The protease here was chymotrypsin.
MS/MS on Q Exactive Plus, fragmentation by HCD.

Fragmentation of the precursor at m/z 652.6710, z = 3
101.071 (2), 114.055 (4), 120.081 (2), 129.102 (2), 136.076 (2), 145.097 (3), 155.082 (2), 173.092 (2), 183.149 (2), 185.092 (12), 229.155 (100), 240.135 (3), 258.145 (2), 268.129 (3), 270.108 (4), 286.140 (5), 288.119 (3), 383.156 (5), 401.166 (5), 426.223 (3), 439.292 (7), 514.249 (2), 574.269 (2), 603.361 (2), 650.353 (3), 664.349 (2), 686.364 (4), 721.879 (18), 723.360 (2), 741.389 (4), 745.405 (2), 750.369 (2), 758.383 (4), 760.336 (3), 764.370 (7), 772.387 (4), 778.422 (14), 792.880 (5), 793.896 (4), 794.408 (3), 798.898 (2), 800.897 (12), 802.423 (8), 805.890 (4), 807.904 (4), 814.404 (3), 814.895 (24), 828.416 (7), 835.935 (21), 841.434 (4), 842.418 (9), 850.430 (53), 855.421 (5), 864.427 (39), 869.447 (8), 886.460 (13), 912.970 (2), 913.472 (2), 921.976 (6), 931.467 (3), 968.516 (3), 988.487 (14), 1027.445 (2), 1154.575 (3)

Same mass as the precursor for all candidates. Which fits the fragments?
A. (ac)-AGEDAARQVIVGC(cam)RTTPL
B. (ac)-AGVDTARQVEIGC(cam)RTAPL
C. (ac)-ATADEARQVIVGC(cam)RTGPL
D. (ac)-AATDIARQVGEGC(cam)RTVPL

It's D: (ac)-AATDIARQVGEGC(cam)RTVPL.

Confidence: 99%
Marked peaks:
| m/z | ion |
|---|---|
| 229.155 | y2 |
| 864.427 | b16++ |
| 814.895 | b15++ |
| 835.935 | y15++ |
| 721.879 | y13++ |
| 988.487 | y9 |
| 778.422 | y14++ |
| 886.460 | y16++ |
| 185.092 | b2 |
| 802.423 | y7 |
| 869.447 | b8 |
| 764.370 | b14++ |
| 921.976 | y17++ |
| 855.421 | b16-H2O++ |
| 401.166 | b4 |
| 286.140 | b3 |
| 383.156 | b4-H2O |
| 270.108 | ATD-H2O internal |
| 741.389 | b7 |
| 114.055 | b1 |
| 805.890 | b15-H2O++ |
| 686.364 | y12++ |
| 931.467 | y8 |
| 426.223 | b8-H2O++ |
| 145.097 | AT-CO internal |
| 268.129 | b3-H2O |
| 288.119 | ATD internal |
| 968.516 | b9 |
| 1154.575 | b11 |
| 173.092 | AT internal |
| 258.145 | a3 |
| 745.405 | y6 |
| 514.249 | b5 |
| 155.082 | AT-H2O internal |
| 101.071 | imm(Q) |